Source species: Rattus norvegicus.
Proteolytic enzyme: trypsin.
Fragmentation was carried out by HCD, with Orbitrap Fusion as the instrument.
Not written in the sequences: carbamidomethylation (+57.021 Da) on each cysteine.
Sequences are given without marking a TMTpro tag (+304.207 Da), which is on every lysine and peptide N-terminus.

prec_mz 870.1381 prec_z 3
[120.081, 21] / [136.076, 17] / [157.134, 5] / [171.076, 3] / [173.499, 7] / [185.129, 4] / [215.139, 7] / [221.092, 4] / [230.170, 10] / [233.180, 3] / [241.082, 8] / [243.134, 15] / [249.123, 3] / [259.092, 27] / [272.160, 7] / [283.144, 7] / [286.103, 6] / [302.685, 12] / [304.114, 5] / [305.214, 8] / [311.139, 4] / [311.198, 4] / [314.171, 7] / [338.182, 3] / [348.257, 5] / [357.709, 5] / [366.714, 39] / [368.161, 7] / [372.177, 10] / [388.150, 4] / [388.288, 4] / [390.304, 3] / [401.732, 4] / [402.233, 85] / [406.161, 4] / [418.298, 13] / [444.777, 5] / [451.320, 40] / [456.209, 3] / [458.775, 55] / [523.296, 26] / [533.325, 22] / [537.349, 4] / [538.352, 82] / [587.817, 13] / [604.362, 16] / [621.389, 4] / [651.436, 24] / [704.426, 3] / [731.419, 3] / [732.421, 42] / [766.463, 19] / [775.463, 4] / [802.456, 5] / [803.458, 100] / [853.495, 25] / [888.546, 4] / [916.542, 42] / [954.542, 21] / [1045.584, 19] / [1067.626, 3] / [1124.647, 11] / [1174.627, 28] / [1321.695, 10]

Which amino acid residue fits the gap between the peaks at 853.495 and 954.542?
With a residue mass of 101.048, threonine (T) matches the gap of 101.047.

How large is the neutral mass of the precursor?
Multiplying (m/z − 1.00728) by 3 gives a neutral mass of 2607.392 Da.

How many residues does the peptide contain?
18 residues in total.

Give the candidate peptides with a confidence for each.
IDAQAIEEFYGLTSDISK
Probability: 0.99
Lower-ranked matches: none close

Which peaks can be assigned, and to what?
803.458,b5
538.352,y2
916.542,b6
732.421,b4
451.320,y1
1174.627,b8
259.092,EE internal
853.495,y5
651.436,y3
533.325,b2
954.542,y6
120.081,imm(F)
1045.584,b7
766.463,y4
136.076,imm(Y)
604.362,b3
243.134,IE internal
418.298,b1
1124.647,y8
372.177,IEE internal
1321.695,b9
305.214,tag ion
241.082,EE-H2O internal
272.160,GLT internal
283.144,FY-CO internal
368.161,FYG internal
314.171,AIE internal
215.139,LT internal
286.103,TSD-H2O internal
304.114,TSD internal
157.134,AI-CO internal
388.150,EEF-H2O internal
406.161,EEF internal
775.463,a5
185.129,AI internal
311.139,FY internal
221.092,YG internal
888.546,a6
704.426,a4
1067.626,y7
390.304,a1